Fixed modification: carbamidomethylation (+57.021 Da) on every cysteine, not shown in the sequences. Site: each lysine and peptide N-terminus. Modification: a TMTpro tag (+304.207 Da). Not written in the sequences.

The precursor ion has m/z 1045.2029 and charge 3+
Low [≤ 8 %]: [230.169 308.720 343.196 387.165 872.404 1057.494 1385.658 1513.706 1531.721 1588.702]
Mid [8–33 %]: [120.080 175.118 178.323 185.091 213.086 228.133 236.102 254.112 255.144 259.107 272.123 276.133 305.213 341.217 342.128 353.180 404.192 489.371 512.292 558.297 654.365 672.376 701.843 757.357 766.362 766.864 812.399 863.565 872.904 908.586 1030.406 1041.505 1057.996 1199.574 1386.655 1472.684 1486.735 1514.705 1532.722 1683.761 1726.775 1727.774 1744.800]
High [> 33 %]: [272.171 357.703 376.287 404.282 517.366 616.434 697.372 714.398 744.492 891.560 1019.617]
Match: VIVQFQPSSVPDEWGTTQDGQTRPR via the M+1 peak - strong
Modified residues: only the fixed ones | Formula: C131[13C]7H215N37[15N]2O44 | Calculated monoisotopic mass: 3131.5961 Da | Explained intensity: 86% | Protein match: SEC23-interacting protein (SEC23IP, Q9Y6Y8) | Protein positions: 398-422 | Protein's organism: Homo sapiens
Ion assignments:
y1 175.118
y2 272.171
y6 714.398
y6²⁺ 357.703
y12²⁺ 701.843
y13 1531.721
y13²⁺ 766.362
y15²⁺ 872.404
y19²⁺ 1057.494
b1 404.282
b2 517.366
b3 616.434
b4 744.492
b5 891.560
b6 1019.617
y2-NH3 255.144
y4-NH3 512.292
y6-NH3 697.372
y7-NH3 812.399
y9-NH3 1041.505
y11-NH3 1199.574
y12-NH3 1385.658
y13-H2O 1513.706
y13-NH3 1514.705
y13-H2O²⁺ 757.357
y15-NH3 1726.775
a1 376.287
a2 489.371
a5 863.565
internal PS 185.091
internal PD 213.086
internal VQ 228.133
internal PSS-H2O 254.112
internal PSS 272.123
internal QF 276.133
internal IVQ 341.217
internal PDE 342.128
internal QFQ 404.192
F immonium 120.080
whole tag 305.213
y13²⁺ isotope 766.864
y15²⁺ isotope 872.904
y19²⁺ isotope 1057.996
y12-NH3 isotope 1386.655
y13 isotope 1532.722
y15-NH3 isotope 1727.774

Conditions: This sample is of Homo sapiens origin. Sample conditions: strain: SK-N-BE(2)C; material: cells; medium: DMEM with 10% fetal bovine serum; mixed conditions: Regorafenib vs DMSO vehicle, DHODH shRNA knockdown vs LacZ control; fraction: fraction 7. Proteins were proteolysed with trypsin. Run on Orbitrap Fusion Lumos, fragmented with HCD.